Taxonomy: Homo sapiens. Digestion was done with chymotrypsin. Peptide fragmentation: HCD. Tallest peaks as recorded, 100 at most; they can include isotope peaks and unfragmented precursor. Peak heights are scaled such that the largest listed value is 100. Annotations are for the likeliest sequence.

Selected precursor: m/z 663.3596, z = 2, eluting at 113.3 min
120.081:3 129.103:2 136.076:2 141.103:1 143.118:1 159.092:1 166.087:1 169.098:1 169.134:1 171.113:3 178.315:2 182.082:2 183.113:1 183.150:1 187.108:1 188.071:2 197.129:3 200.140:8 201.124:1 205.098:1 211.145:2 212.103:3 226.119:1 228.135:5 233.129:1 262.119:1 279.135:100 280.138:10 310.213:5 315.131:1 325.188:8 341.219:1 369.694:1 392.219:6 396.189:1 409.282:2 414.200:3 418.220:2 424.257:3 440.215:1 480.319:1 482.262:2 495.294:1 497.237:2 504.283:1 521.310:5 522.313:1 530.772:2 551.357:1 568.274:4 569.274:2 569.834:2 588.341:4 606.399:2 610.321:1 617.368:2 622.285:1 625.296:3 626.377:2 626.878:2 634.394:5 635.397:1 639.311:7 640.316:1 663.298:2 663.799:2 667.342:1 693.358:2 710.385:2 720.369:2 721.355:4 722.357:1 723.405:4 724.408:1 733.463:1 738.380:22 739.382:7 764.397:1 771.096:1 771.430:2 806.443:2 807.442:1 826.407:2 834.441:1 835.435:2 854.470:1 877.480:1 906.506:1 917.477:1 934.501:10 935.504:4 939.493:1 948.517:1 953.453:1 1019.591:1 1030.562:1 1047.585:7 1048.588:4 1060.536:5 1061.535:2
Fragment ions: 279.135 [y2]; 738.380 [b8]; 280.138 [y2 iso1]; 934.501 [b10]; 200.140 [internal NL-CO]; 325.188 [internal PNL]; 739.382 [b8 iso1]; 1047.585 [b11]; 392.219 [y3]; 228.135 [internal NL]; 634.394 [internal PNLPVL]; 521.310 [internal PNLPV]; 310.213 [internal LPV]; 721.355 [b8-NH3]; 588.341 [y5]; 935.504 [b10 iso1]; 1048.588 [b11 iso1]; 197.129 [internal PV]; 625.296 [b7]; 171.113 [b2]; 424.257 [internal NLPV]; 414.200 [b5]; 212.103 [internal PN]; 182.082 [y1]; 835.435 [b9]; 720.369 [b8-H2O]; 211.145 [internal LP]; 710.385 [a8]; 136.076 [Y immonium]; 169.134 [internal PV-CO]; 1019.591 [a11]; 315.131 [internal AAGD]; 143.118 [a2]; 635.397 [internal PNLPVL iso1]; 807.442 [a9]; 722.357 [b8-NH3 iso1]; 1030.562 [b11-NH3]; 917.477 [b10-NH3]; 183.150 [internal LP-CO]; 440.215 [internal DPNL]; 906.506 [a10]; 522.313 [internal PNLPV iso1]; 396.189 [b5-H2O]
Leading candidate: VAAGDPNLPVLPY (0.99)
PTMs: none; Elemental formula: C62H96N14O18; Share of listed intensity explained: 72%; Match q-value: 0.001; Source protein: Hyaluronidase-1 (HYAL1, Q12794); Location: 274-286; Organism: Homo sapiens; Termini: one end was not made by the enzyme; Residues the ladder does not order: V1-A2, A3-D5, P6-N7